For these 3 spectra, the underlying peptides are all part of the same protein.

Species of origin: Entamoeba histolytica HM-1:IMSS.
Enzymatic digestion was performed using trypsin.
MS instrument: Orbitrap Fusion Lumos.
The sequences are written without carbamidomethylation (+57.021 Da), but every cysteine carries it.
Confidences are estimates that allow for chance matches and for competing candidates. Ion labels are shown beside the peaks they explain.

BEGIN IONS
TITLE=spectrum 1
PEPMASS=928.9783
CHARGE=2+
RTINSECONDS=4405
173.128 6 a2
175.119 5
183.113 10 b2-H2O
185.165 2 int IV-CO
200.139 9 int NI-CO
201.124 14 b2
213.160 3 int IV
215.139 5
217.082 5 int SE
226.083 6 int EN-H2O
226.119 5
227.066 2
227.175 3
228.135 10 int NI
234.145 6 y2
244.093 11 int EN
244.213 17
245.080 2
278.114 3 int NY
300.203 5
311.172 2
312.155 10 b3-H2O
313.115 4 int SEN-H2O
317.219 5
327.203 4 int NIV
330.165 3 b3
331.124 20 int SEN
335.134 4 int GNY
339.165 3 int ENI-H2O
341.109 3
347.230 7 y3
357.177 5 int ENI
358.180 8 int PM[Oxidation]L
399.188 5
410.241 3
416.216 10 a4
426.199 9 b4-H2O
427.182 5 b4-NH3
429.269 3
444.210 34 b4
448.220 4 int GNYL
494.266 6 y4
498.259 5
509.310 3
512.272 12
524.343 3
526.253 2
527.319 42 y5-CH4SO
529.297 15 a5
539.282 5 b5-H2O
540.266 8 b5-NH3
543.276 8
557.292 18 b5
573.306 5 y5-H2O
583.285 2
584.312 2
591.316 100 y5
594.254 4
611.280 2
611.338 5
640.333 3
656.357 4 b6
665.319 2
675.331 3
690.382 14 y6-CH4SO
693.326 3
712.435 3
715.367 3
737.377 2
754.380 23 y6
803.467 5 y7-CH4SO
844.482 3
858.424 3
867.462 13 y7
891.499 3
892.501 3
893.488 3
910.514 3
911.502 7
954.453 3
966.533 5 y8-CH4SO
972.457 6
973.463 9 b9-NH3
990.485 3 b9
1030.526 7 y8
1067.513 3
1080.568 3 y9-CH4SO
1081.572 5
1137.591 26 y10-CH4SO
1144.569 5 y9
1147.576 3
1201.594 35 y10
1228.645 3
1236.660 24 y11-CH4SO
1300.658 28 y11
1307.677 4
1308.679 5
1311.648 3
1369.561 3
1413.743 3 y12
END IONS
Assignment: LSENIVGNYLYPM[Oxidation]LSK
Assignment confidence: near certain, 99%

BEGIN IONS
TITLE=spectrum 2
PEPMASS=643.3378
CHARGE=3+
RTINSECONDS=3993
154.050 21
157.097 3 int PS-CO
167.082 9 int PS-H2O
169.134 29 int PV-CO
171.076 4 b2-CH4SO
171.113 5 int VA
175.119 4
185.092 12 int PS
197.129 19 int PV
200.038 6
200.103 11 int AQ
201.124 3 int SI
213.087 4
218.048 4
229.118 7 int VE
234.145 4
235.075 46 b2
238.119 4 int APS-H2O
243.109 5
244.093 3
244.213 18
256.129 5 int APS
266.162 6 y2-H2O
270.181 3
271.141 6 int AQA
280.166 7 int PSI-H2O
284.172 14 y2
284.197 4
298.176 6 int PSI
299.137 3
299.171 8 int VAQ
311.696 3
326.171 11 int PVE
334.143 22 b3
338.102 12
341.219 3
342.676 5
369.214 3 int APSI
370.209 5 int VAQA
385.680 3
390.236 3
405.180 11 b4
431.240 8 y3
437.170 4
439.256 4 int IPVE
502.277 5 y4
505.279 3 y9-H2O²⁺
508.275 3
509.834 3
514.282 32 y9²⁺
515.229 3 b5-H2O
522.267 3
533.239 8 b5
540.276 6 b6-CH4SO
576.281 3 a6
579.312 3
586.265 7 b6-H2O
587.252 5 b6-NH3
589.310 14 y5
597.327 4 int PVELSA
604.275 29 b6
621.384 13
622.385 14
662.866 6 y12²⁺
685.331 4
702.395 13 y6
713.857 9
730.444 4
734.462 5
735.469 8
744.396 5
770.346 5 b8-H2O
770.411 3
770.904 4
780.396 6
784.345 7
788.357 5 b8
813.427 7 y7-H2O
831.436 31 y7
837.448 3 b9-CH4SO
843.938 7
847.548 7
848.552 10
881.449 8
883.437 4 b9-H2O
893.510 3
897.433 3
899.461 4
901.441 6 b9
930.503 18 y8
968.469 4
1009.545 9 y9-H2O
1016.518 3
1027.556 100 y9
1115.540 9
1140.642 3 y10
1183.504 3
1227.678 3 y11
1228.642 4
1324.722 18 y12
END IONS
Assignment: SM[Oxidation]VAQAPSIPVELSAFHK
Assignment confidence: near certain, 99%
Further peaks fit a co-eluting peptide: QELPPHIFALSEETYR, charge 3, m/z 644.00; its peaks: y1 175.119, y6 784.345, y7 897.433, y8 968.469, y9 1115.540

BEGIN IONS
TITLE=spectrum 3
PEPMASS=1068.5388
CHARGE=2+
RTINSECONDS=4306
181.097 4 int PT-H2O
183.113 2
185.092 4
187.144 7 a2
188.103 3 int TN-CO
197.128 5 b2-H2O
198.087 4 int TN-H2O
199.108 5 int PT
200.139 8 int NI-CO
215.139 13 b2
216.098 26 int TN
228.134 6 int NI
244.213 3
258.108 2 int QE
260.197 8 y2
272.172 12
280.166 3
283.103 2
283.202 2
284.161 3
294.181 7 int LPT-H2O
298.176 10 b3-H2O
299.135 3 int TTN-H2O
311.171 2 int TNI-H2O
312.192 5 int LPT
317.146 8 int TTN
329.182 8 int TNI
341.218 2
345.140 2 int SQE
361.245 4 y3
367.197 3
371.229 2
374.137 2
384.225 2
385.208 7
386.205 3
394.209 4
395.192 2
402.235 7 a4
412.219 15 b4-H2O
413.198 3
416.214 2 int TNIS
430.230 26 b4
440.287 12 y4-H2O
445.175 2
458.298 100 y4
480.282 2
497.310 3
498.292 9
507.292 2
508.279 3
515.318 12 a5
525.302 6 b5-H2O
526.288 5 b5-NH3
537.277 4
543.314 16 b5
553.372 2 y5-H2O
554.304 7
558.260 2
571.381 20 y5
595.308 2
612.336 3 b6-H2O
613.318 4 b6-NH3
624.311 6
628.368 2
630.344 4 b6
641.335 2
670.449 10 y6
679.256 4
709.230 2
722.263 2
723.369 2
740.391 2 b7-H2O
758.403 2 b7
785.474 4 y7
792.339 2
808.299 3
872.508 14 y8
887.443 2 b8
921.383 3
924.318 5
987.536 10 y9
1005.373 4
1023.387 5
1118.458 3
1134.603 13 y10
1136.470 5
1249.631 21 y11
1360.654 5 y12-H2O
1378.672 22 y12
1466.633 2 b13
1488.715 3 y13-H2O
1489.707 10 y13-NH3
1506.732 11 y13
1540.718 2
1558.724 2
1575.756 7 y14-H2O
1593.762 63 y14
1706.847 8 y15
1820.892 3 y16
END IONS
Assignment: LTTNISQEDFDSDVLPTIK
Assignment confidence: near certain, 99%

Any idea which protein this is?
HEAT repeat domain containing protein (EHI_069480, C4LWN6).

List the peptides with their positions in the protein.
SMVAQAPSIPVELSAFHK (231-248), LTTNISQEDFDSDVLPTIK (341-359), LSENIVGNYLYPMLSK (384-399).

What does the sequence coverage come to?
Coverage by residue: 53 of 707 (7%).